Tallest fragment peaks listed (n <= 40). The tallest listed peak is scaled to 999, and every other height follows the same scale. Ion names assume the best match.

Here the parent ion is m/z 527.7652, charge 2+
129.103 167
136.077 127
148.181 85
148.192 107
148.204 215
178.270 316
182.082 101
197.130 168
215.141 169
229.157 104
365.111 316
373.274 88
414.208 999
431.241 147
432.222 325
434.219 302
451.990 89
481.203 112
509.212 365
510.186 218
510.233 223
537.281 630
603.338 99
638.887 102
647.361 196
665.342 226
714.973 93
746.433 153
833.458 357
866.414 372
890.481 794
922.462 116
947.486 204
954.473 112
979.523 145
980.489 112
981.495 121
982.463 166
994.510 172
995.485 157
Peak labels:
mz,ion
182.082,y1
537.281,z5
665.342,z6
647.361,c5
746.433,c6
833.458,c7
890.481,c8
215.141,a2
136.077,imm. Y
Leading candidate: ELMQKVSGY
Assignment confidence: 99%
PTMs: none | Chemical formula: C46H75N11O15S | Calculated monoisotopic mass: 1053.5165 Da | Precursor error: -0.6 ppm | Backbone bonds with an ion: 6 of 8 | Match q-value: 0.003 | Protein: G1/S-specific cyclin-E1 (CCNE1, P24864) | Protein's organism: Homo sapiens | Precursor neutral mass: 1053.516 Da | Order not fixed by the main ion series: E1-M3

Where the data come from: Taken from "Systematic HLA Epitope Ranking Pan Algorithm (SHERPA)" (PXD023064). Sample species: Homo sapiens. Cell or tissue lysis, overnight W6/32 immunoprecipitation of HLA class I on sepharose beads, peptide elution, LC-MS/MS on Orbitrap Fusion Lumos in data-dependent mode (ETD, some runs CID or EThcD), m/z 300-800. Data were acquired on peptides that had not been treated with a protease. MS instrument: Orbitrap Fusion Lumos | fragmentation: EThcD.